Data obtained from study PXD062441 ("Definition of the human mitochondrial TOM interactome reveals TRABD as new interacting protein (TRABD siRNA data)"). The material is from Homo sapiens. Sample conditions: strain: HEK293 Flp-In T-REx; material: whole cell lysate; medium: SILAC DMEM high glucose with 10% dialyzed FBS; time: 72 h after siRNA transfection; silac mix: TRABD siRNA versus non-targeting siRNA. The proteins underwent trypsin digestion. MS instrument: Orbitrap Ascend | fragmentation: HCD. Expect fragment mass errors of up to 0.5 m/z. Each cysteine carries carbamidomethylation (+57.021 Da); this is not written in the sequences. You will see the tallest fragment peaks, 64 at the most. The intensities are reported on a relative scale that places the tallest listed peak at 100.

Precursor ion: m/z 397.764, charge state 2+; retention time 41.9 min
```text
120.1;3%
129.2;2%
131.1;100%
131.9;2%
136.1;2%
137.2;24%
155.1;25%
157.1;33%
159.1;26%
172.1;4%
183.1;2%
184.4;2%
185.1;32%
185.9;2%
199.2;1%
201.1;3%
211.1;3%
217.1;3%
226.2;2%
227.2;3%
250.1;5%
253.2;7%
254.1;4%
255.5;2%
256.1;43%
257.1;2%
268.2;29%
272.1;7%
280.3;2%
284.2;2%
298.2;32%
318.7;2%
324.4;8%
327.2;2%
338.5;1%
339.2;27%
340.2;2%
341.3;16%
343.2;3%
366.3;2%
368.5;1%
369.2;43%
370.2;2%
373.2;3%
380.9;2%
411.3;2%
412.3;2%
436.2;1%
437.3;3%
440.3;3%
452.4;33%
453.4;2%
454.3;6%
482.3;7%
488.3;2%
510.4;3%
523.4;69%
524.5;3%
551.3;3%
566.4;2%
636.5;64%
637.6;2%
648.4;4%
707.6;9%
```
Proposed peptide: SALALAIK(+8.01)
Est. probability: 99%
PTMs: a heavy SILAC label on K8
Elemental formula: C30[13C]6H67N7[15N]2O10
Protein match: Proteasome subunit alpha type-4 (PSMA4, P25789)
Protein's organism: Homo sapiens
Order not shown by the fragments: none
Fragment annotation: 155.1: y1, 268.2: y2, 339.2: y3, 452.4: y4, 523.4: y5, 636.5: y6, 707.6: y7, 159.1: b2, 272.1: b3, 343.2: b4, 137.2: y1-H2O, 250.1: y2-H2O, 131.1: a2, 453.4: y4 isotope, 524.5: y5 isotope, 637.6: y6 isotope